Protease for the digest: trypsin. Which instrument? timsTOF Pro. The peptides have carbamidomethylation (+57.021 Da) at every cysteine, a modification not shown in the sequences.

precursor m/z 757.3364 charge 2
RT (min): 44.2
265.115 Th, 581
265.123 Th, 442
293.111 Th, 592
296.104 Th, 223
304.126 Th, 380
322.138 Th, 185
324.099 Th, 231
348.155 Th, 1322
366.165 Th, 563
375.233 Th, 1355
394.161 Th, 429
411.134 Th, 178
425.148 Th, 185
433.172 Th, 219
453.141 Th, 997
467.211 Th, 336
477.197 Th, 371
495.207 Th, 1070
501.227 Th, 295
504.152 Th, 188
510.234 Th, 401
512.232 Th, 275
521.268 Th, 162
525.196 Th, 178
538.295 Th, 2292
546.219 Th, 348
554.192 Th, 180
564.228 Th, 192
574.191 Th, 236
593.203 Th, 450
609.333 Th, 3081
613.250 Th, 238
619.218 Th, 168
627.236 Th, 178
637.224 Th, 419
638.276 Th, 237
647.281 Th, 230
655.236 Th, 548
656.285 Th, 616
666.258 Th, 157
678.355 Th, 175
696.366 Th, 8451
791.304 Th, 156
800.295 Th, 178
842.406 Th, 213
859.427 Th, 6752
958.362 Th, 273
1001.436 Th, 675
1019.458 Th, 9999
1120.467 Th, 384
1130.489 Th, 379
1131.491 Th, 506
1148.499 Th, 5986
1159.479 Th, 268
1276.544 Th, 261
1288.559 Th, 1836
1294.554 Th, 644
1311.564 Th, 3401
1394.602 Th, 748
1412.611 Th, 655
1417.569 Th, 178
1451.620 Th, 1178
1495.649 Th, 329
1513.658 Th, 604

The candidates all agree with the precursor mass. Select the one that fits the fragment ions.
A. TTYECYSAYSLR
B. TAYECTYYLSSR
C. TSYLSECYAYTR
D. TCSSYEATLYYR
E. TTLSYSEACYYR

A, i.e. TTYECYSAYSLR.

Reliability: very strong
Explained peaks: 375.233 (y3); 538.295 (y4); 609.333 (y5); 696.366 (y6); 859.427 (y7); 1019.458 (y8); 510.234 (y8^2); 1148.499 (y9); 1311.564 (y10); 656.285 (y10^2); 1412.611 (y11); 366.165 (b3); 495.207 (b4); 655.236 (b5); 521.268 (y4-17); 678.355 (y6-18); 842.406 (y7-17); 501.227 (y8-18^2); 1130.489 (y9-18); 647.281 (y10-18^2); 1394.602 (y11-18); 348.155 (b3-18); 477.197 (b4-18); 637.224 (b5-18); 800.295 (b6-18); 958.362 (b8-18); 467.211 (a4); 1513.658 (precursor); 265.115 (internal TY); 293.111 (internal YE); 296.104 (internal CY-28); 304.126 (internal YSA-18); 322.138 (internal YSA); 324.099 (internal CY); 394.161 (internal TYE); 411.134 (internal CYS); 453.141 (internal YEC); 554.192 (internal TYEC); 1131.491 (y9-18 M+1)